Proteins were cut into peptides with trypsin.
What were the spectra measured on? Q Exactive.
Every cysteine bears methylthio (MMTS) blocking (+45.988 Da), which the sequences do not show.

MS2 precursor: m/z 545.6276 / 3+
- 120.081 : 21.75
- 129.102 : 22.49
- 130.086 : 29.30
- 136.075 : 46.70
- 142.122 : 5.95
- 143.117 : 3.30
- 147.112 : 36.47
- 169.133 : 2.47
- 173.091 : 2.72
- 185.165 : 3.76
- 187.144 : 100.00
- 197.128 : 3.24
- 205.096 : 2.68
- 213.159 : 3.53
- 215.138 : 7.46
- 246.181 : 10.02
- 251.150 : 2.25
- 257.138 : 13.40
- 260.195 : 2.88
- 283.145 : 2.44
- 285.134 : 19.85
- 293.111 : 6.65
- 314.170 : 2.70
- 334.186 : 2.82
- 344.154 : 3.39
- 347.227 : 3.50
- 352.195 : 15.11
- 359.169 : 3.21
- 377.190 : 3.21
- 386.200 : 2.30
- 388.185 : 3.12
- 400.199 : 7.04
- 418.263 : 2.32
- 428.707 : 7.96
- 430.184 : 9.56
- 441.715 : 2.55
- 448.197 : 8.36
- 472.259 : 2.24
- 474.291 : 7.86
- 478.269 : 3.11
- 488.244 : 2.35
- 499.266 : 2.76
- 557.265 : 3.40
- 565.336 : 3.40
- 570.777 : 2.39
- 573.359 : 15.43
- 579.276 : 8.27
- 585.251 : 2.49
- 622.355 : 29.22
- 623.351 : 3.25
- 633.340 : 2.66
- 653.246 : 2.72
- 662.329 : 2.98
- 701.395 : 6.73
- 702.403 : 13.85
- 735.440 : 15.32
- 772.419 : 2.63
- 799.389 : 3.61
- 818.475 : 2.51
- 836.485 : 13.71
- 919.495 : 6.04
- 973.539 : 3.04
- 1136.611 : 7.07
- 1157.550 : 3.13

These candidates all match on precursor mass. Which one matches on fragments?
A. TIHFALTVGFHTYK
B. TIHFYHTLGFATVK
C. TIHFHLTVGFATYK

Select B (TIHFYHTLGFATVK). Matched b and y ion counts: 5 for A, 16 for B and 5 for C.

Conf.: very strong, 99%
Annotated peaks:
187.14	a(2)+
136.08	Imm-Y
147.11	y(1)+
130.09	y(1)-NH3+
622.36	y(6)+
129.10	y(1)-H2O+
120.08	Imm-F
285.13	internal-HF
735.44	y(7)+
352.20	b(3)+
836.49	y(8)+
257.14	internal-HF-CO
246.18	y(2)+
448.20	internal-HFY
215.14	b(2)+
1136.61	y(10)+
400.20	b(6)++
799.39	b(6)+
347.23	y(3)+
565.34	y(5)+
197.13	b(2)-H2O+
478.27	y(9)-H2O++
973.54	y(9)+
662.33	b(5)+
334.19	b(3)-H2O+
499.27	b(4)+
173.09	internal-AT
205.10	internal-GF
633.34	y(11)-H2O++
441.72	b(7)-H2O++
818.48	y(8)-H2O+
418.26	y(4)+
251.15	internal-IH